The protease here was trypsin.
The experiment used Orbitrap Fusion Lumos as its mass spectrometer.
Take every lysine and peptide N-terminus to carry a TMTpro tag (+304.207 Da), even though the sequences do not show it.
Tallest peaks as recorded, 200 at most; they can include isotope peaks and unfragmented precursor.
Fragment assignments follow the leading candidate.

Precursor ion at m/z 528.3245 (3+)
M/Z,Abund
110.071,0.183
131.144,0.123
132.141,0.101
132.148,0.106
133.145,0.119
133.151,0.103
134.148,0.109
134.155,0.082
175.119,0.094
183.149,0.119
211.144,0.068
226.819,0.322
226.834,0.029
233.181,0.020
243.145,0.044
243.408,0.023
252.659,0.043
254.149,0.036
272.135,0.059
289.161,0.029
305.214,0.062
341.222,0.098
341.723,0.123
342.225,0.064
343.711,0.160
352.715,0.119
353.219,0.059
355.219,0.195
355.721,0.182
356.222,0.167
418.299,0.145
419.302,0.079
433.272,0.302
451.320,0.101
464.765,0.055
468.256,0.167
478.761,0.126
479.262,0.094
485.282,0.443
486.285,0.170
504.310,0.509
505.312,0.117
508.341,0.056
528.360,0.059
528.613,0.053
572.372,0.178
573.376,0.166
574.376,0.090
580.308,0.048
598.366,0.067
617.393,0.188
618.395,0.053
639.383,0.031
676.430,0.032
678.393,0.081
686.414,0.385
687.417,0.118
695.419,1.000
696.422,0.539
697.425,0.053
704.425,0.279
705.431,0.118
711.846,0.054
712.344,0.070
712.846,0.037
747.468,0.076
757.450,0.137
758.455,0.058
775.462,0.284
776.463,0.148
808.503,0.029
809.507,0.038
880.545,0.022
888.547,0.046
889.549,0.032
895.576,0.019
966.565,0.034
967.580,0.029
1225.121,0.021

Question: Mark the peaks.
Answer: reporter ion (131.144); reporter ion (132.141); reporter ion (132.148); reporter ion (133.145); reporter ion (133.151); reporter ion (134.148); reporter ion (134.155); y1 (175.119); LP-28 internal (183.149); LP internal (211.144); y4^2 (243.145); y2-17 (272.135); y2 (289.161); whole tag (305.214); b1 (433.272); y4-17 (468.256); y4 (485.282); y4 isotope (486.285); b2 (504.310); b2 isotope (505.312); y5 (598.366); b3 (617.393); b3 isotope (618.395); a4 (676.430); y6-17 (678.393); b4-18 (686.414); b4-18 isotope (687.417); y6 (695.419); y6 isotope (696.422); y6 2nd isotope (697.425); b4 (704.425); b4 isotope (705.431); a5 (747.468); b5-18 (757.450); b5-18 isotope (758.455); b5 (775.462); b5 isotope (776.463); y7 (808.503); b6 (888.547); b6 isotope (889.549); y9 (966.565)

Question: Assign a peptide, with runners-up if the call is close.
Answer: QALSALPLPVNR [very high]

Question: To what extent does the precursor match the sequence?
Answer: That is an error of -0.7 ppm, since the calculated m/z is 528.3248.